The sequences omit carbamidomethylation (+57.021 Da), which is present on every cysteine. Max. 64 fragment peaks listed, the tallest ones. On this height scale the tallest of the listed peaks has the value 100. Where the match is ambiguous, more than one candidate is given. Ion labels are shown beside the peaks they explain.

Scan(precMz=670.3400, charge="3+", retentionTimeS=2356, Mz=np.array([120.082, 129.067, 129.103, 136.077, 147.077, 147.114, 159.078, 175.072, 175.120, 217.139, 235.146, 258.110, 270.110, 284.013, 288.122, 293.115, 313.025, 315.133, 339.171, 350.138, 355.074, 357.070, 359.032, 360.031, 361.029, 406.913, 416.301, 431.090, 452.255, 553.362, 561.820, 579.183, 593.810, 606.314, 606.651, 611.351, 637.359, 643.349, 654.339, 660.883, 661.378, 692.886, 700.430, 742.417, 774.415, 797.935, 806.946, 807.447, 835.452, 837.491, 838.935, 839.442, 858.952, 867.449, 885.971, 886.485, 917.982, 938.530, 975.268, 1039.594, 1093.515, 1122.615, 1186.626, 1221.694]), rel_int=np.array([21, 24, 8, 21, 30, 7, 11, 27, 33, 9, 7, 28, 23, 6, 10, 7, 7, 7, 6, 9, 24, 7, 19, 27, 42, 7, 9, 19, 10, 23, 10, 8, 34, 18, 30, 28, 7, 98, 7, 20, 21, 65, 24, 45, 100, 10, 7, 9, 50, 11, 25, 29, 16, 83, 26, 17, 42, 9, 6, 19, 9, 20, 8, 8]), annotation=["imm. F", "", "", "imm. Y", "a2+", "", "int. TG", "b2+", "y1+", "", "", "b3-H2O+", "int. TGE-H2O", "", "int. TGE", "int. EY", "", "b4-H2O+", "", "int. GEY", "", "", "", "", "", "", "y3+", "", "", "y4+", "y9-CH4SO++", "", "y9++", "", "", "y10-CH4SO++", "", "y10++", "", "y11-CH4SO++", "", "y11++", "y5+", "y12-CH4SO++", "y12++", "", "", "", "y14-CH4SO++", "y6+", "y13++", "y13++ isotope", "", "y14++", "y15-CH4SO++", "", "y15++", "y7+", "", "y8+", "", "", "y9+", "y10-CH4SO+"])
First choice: SSTGEYVVM[Oxidation]TTHFHLKR [99%]
Mods: oxidation on M9; Chemical formula: C88H137N25O27S; Calculated monoisotopic mass: 2007.9836 Da; Explained intensity: 71%; Neutral mass: 2007.998 Da; Order not fixed by the main ion series: L15-K16

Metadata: Derived from Homo sapiens. Method used for fragmentation: HCD.